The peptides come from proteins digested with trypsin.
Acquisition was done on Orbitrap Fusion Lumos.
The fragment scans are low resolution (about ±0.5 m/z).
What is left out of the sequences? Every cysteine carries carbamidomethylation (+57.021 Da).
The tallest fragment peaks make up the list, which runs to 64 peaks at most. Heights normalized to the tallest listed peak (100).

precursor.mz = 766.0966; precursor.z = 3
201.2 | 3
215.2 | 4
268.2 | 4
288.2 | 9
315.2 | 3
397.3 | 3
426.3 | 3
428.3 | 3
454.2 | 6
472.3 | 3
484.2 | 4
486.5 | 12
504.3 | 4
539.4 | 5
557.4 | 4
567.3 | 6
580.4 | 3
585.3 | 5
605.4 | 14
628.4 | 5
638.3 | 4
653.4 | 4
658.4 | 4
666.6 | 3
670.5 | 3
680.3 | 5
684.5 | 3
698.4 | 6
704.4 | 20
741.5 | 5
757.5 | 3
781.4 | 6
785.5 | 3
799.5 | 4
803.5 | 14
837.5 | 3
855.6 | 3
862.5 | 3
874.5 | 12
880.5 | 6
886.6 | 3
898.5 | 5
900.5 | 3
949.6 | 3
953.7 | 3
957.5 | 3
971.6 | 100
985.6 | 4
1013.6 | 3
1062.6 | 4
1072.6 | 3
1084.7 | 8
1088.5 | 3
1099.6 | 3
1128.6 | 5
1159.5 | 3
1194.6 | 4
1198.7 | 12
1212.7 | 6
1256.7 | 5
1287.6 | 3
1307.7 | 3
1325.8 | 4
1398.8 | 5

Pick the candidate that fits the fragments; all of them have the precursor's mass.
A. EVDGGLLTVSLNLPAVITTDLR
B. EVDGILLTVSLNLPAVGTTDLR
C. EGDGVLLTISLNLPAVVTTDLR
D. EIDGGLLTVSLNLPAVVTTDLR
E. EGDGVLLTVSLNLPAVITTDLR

D, which is EIDGGLLTVSLNLPAVVTTDLR. Match counts for b and y ions: 11 for A, 3 for B, 17 for C, 19 for D and 11 for E.

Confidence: 99%
Annotated peaks:
215.2,a2
288.2,y2
454.2,b5-18
472.3,b5
486.5,y9(2+)
504.3,y4
557.4,a6
567.3,b6-18
585.3,b6
605.4,y5
698.4,b7
704.4,y6
781.4,b8-18
785.5,y7-18
799.5,b8
803.5,y7
837.5,b17-18(2+)
874.5,y8
880.5,b9-18
898.5,b9
953.7,y9-18
957.5,a10
971.6,y9
985.6,b10
1084.7,y10
1198.7,y11
1212.7,b12
1307.7,b13-18
1325.8,b13
1398.8,y13